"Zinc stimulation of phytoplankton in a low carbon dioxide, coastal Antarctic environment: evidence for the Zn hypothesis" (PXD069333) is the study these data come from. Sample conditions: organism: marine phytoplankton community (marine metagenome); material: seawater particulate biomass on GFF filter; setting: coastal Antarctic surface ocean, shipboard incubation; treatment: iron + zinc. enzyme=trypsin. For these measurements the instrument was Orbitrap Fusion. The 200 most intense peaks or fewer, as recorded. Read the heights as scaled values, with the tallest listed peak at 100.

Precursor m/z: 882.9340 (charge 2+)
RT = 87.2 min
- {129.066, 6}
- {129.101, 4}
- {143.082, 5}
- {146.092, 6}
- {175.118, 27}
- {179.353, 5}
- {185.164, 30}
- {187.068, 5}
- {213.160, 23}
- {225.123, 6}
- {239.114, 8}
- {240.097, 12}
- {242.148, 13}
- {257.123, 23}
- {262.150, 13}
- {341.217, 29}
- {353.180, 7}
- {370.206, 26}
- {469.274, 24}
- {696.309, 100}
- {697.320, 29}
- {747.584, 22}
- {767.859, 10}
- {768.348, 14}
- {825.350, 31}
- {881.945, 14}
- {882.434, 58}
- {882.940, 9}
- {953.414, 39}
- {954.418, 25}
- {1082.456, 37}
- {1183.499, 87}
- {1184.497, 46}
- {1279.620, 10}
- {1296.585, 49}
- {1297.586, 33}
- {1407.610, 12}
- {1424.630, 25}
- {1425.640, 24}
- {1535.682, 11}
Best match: VLQQLTEQEPC[Propionamide]YSR
Posterior probability: 0.70
Alternatives: none of these, 0.30
Precursor neutral mass: 1763.853 Da
Peak labels: 175.118 (y1) | 185.164 (a2) | 213.160 (b2) | 242.148 (internal LQ) | 257.123 (internal QQ) | 262.150 (y2) | 341.217 (b3) | 370.206 (internal LQQ) | 469.274 (b4) | 696.309 (y5) | 767.859 (y12-H2O++) | 768.348 (y12-NH3++) | 825.350 (y6) | 953.414 (y7) | 954.418 (y7 isotope) | 1082.456 (y8) | 1183.499 (y9) | 1184.497 (y9 isotope) | 1296.585 (y10) | 1297.586 (y10 isotope) | 1407.610 (y11-NH3) | 1424.630 (y11) | 1425.640 (y11 isotope) | 1535.682 (y12-NH3)